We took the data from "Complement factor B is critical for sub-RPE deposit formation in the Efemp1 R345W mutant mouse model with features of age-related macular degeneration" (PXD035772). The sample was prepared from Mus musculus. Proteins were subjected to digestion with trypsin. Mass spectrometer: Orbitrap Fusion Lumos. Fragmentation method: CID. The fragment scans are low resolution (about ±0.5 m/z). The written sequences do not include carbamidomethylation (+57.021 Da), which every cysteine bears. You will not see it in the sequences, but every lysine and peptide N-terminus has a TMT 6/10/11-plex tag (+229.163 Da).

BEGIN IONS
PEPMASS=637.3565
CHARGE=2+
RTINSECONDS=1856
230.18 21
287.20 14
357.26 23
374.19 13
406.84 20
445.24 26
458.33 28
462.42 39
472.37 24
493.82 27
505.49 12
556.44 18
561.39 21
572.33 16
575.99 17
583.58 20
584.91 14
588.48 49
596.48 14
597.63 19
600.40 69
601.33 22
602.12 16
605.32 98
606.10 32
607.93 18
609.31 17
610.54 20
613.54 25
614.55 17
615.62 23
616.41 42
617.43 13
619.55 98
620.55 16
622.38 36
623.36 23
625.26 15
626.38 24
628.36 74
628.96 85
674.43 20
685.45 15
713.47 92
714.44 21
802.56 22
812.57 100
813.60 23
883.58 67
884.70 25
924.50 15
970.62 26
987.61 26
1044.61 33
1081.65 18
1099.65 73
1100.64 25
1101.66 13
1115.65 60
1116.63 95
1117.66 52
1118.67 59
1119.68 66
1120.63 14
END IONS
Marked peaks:
462.42 y4
561.39 y5 +V
674.43 y6 +L
802.56 y7 +Q
987.61 y9 +GQ
472.37 b3 +GGQ
600.40 b4 +Q
713.47 b5 +L
812.57 b6 +V
883.58 b7 +A
970.62 b8 +S
1099.65 b9 +E
374.19 y3-NH3
445.24 y4-NH3
1081.65 b9-H2O
572.33 a4
685.45 a5
287.20 b1 or y2-NH3
628.36 p-H2O++
601.33 b4 isotope
714.44 b5 isotope
813.60 b6 isotope
884.70 b7 isotope
1100.64 b9 isotope
Match: GGQQLVASER, 99%
Theoretical neutral mass: 1272.6989 Da
Intensity explained: 40%
Backbone bonds with an ion: 8 of 9
Source protein: Obscurin-like protein 1 (Obsl1, D3YYU8)
Protein positions: 48-57
Species: Mus musculus
Order taken from the database: G2-Q3